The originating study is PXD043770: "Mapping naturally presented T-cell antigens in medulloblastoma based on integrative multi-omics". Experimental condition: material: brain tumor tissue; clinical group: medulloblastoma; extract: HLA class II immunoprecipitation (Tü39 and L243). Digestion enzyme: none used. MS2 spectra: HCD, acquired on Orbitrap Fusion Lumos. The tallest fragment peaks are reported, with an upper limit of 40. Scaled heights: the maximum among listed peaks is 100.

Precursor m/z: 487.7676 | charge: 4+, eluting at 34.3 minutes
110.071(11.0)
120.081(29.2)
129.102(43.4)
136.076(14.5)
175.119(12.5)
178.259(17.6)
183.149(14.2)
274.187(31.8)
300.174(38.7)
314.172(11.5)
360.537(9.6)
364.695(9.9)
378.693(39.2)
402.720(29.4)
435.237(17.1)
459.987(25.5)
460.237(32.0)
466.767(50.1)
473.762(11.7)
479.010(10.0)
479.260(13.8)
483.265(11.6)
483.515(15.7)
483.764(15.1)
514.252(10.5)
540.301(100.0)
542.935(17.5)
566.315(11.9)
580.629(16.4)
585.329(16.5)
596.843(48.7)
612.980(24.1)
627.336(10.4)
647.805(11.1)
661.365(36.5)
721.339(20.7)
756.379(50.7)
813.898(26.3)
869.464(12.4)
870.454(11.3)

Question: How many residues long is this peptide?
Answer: A total of 16 residues.

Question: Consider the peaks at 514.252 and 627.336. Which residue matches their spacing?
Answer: A gap of 113.084 fits leucine or isoleucine (L/I), residue mass 113.084.

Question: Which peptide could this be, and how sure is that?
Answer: GHRYIEIFKSSRAEVR - almost certain, 99%

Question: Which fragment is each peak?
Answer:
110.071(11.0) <imm. H>
120.081(29.2) <imm. F>
129.102(43.4) <none>
136.076(14.5) <imm. Y>
175.119(12.5) <y1>
178.259(17.6) <none>
183.149(14.2) <none>
274.187(31.8) <y2>
300.174(38.7) <none>
314.172(11.5) <b5^2+>
360.537(9.6) <y9^3+>
364.695(9.9) <none>
378.693(39.2) <b6^2+>
402.720(29.4) <y7^2+>
435.237(17.1) <b7^2+>
459.987(25.5) <none>
460.237(32.0) <none>
466.767(50.1) <y8^2+>
473.762(11.7) <none>
479.010(10.0) <none>
479.260(13.8) <none>
483.265(11.6) <p-H2O^4+>
483.515(15.7) <p-NH3^4+>
483.764(15.1) <p-NH3^4+ isotope>
514.252(10.5) <b4>
540.301(100.0) <y9^2+>
542.935(17.5) <none>
566.315(11.9) <none>
580.629(16.4) <none>
585.329(16.5) <y14^3+>
596.843(48.7) <y10^2+>
612.980(24.1) <none>
627.336(10.4) <b5>
647.805(11.1) <none>
661.365(36.5) <y11^2+>
721.339(20.7) <none>
756.379(50.7) <b6>
813.898(26.3) <none>
869.464(12.4) <b7>
870.454(11.3) <none>